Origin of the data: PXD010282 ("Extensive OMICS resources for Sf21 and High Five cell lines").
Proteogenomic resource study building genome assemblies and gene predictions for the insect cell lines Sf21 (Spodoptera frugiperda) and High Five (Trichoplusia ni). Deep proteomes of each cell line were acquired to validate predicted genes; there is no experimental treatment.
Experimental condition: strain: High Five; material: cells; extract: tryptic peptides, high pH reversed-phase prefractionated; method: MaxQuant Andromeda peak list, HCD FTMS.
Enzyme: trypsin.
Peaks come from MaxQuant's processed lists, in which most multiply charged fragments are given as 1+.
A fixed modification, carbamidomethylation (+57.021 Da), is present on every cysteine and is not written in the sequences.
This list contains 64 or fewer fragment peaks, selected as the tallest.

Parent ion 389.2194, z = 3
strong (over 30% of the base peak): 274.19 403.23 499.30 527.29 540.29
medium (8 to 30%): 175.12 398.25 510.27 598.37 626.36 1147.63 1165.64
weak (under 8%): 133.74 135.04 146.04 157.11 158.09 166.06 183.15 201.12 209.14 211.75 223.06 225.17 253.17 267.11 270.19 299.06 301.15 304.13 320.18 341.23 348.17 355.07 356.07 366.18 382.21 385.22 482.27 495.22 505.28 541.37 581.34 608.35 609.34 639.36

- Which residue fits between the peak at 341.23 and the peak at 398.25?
  Between the peaks lies a gap of 57.02, matching glycine (G), for which the residue mass is 57.02.

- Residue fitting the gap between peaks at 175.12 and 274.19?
  Subtraction gives 99.07, which matches the residue mass of valine (V) (99.07).

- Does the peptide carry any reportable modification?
  None.

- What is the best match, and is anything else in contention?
  RLAGEVHEVR
Confidence in the match: confident, 99%

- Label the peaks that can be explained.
  - y1, 175.12
- y2, 274.19
- y3, 403.23
- y4, 540.29
- y5, 639.36
- y5++, 320.18
- b2, 270.19
- b3, 341.23
- b4, 398.25
- b5, 527.29
- b6, 626.36
- b7++, 382.21
- y1-H2O, 157.11
- y1-NH3, 158.09
- y3-H2O, 385.22
- b2-NH3, 253.17
- b5-NH3, 510.27
- b6-H2O, 608.35
- a5, 499.30
- a6, 598.37
- parent, 1165.64
- HE internal, 267.11
- EVH-H2O internal, 348.17
- EVH internal, 366.18

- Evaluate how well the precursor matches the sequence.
  The calculated m/z equals 389.2194; accordingly, the error equals 0.0 ppm.